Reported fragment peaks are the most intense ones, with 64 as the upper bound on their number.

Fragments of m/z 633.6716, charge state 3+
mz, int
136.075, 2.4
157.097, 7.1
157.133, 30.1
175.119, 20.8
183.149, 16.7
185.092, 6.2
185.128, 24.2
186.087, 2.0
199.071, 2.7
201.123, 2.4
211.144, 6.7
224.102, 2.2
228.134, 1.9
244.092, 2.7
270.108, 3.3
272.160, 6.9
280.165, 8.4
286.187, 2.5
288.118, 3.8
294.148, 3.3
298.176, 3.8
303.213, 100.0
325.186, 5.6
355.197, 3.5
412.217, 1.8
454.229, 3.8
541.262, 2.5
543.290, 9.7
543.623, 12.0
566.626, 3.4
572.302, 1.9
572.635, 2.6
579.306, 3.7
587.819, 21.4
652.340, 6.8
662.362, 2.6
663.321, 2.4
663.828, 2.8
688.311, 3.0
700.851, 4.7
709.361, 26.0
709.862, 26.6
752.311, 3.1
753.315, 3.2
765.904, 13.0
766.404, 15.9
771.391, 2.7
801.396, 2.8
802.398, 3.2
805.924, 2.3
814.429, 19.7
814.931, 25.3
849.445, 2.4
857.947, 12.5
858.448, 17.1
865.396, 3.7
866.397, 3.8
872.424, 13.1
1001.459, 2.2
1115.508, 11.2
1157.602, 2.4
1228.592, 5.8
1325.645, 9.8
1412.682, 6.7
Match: ALSPLNEPTASRPFDKR (99%)
Theoretical neutral mass: 1898.0010 Da
Mass error: -4.2 ppm
Bond coverage: 9 of 16
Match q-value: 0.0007
Protein match: 3-oxoacyl-[acyl-carrier-protein] synthase 2 (fabF, B5Y774)
Protein positions: 202-218
Taxon: Coprothermobacter proteolyticus
Neutral mass: 1897.993 Da
Residues whose order the peaks leave open: A1-L2, P8-R12, P13-D15
Annotation:
175.119	y1
303.213	y2
662.362	y5
587.819	y10++
652.340	y11++
709.361	y12++
765.904	y13++
814.429	y14++
543.290	y14+++
857.947	y15++
572.302	y15+++
185.128	b2
272.160	b3
286.187	y2-NH3
1157.602	y10-NH3
700.851	y12-NH3++
805.924	y14-NH3++
157.133	a2
157.097	internal SP-CO
183.149	internal PL-CO
185.092	internal SP
201.123	internal LS
211.144	internal PL
228.134	internal LN
244.092	internal NE
280.165	internal LSP-H2O
298.176	internal LSP
325.186	internal PLN
412.217	internal SPLN
454.229	internal PLNE
543.623	y14+++ M+1
572.635	y15+++ M+1
709.862	y12++ M+1
766.404	y13++ M+1
814.931	y14++ M+1
858.448	y15++ M+1

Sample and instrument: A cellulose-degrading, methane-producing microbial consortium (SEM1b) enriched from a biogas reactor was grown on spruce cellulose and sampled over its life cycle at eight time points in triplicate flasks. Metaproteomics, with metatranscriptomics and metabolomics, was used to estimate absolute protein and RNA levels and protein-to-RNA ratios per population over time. Sample conditions: organism: SEM1b microbial consortium (Ruminiclostridium thermocellum, Coprothermobacter proteolyticus, Methanothermobacter thermautotrophicus and others); material: cells from culture; medium: spruce cellulose medium; time: 18 h. The peptides result from digestion with trypsin. Instrument and fragmentation method: Q Exactive, HCD.